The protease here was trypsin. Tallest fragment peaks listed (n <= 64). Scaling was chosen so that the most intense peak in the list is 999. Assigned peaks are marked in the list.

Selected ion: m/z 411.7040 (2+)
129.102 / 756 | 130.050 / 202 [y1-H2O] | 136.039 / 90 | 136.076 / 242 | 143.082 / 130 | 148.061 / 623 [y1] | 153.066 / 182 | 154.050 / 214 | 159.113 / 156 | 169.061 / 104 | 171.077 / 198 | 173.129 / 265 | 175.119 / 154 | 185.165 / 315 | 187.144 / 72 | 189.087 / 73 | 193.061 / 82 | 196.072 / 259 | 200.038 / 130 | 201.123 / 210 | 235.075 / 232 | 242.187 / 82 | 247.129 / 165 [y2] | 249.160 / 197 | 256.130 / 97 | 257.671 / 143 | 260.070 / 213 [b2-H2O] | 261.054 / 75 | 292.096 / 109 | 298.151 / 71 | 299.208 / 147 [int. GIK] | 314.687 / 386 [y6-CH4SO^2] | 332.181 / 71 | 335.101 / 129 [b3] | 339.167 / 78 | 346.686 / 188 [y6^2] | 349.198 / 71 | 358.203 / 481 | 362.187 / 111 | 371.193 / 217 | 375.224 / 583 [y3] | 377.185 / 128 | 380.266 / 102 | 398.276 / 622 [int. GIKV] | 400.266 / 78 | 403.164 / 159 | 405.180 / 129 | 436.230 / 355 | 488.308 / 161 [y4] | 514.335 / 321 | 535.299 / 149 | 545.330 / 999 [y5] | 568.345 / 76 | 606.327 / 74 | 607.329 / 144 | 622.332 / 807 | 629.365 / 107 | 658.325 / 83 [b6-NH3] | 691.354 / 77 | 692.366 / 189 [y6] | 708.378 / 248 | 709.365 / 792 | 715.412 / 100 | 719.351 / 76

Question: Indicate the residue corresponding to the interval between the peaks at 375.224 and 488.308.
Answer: Measured gap 113.084 versus residue mass 113.084: a match to leucine or isoleucine (L/I).

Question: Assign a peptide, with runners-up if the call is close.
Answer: (carb)-SM(ox)GIKVE
Probability: 90%

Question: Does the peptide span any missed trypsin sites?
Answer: After K5; 1 in total.